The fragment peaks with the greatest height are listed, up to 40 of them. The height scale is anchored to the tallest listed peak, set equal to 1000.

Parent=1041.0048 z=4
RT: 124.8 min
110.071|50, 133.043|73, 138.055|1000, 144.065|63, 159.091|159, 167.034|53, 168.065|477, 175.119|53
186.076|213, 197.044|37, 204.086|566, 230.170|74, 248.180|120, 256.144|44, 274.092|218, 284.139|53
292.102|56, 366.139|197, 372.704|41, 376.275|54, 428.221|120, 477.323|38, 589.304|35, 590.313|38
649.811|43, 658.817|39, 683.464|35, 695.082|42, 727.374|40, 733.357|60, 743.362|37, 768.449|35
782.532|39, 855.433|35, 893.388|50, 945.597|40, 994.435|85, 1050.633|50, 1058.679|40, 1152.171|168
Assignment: [TMT6plex]-LLQVVYLHSNNITK[TMT6plex], glycosylated (about 2061 Da of glycan, composition uncertain)
Certainty: 90%
Not ruled out: none
Neutral mass: 4159.990 Da
Ions assigned:
  376.275 y1
  477.323 y2
  683.464 b4
  782.532 b5
  945.597 b6
  1058.679 b7
  138.055 oxonium HexNAc fragment
  144.065 oxonium HexNAc fragment
  168.065 oxonium HexNAc-2H2O
  186.076 oxonium HexNAc-H2O
  204.086 oxonium HexNAc
  366.139 oxonium HexHexNAc
  768.449 Y1 3+
  1050.633 Y0 2+
  1152.171 Y1 2+
  110.071 immonium H
  230.170 tag ion

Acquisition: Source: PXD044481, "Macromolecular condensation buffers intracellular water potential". Species of origin: Mus musculus. Recorded for this sample: material: primary lung fibroblasts; tmt channels: control, hypoosmotic, hyperosmotic, low temperature, high temperature (duplicates) mixed in one run. Proteins were cut into peptides with trypsin. Instrument: Q Exactive (fragmentation by HCD).